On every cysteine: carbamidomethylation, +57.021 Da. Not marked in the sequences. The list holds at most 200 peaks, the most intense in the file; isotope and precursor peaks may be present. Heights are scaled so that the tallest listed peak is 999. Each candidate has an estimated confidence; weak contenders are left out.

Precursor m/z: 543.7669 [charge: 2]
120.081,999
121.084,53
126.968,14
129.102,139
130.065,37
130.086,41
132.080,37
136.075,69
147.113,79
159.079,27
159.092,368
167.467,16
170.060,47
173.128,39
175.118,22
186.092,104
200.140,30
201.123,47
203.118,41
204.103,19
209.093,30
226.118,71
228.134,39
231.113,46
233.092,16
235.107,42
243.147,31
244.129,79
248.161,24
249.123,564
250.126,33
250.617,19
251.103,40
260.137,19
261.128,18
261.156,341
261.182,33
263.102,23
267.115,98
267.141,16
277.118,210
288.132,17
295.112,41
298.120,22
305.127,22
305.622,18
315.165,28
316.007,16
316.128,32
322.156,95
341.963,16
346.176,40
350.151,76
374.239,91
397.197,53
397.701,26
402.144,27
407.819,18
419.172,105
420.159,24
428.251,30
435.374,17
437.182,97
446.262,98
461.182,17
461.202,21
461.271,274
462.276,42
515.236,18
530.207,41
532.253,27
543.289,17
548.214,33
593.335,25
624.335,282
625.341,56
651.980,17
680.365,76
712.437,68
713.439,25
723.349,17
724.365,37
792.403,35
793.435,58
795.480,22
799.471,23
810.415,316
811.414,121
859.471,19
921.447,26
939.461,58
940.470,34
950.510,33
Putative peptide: FEWYSINK (0.99)
Mods: none | Calculated monoisotopic mass: 1085.5182 Da | Precursor mass error: +1.0 ppm | Bonds covered: 7 of 7 | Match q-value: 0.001 | Order not fixed by the main ion series: none
Matched peaks: 120.081 imm. F; 121.084 imm. F 13C; 129.102 y(1)-H2O; 130.086 y(1)-NH3; 136.075 imm. Y; 147.113 y(1); 159.092 imm. W; 173.128 int. SI-CO; 200.140 int. IN-CO; 201.123 int. SI; 228.134 int. IN; 233.092 int. YS-H2O; 243.147 y(2)-H2O; 244.129 y(2)-NH3; 249.123 a(2); 250.126 a(2) 13C; 251.103 int. YS; 261.156 y(2); 277.118 b(2); 288.132 int. EW-CO; 298.120 int. EW-H2O; 315.165 int. SIN; 316.128 int. EW; 322.156 int. WY-CO; 350.151 int. WY; 374.239 y(3); 397.197 y(6)-NH3++; 397.701 y(6)-NH3++ 13C; 419.172 int. WYS-H2O; 437.182 int. WYS; 461.271 y(4); 462.276 y(4) 13C; 624.335 y(5); 625.341 y(5) 13C; 792.403 y(6)-H2O; 810.415 y(6); 811.414 y(6) 13C; 921.447 y(7)-H2O; 939.461 y(7); 940.470 y(7) 13C

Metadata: The sample was digested using trypsin. Mass spectrometer: Q Exactive HF. Fragmentation method: HCD.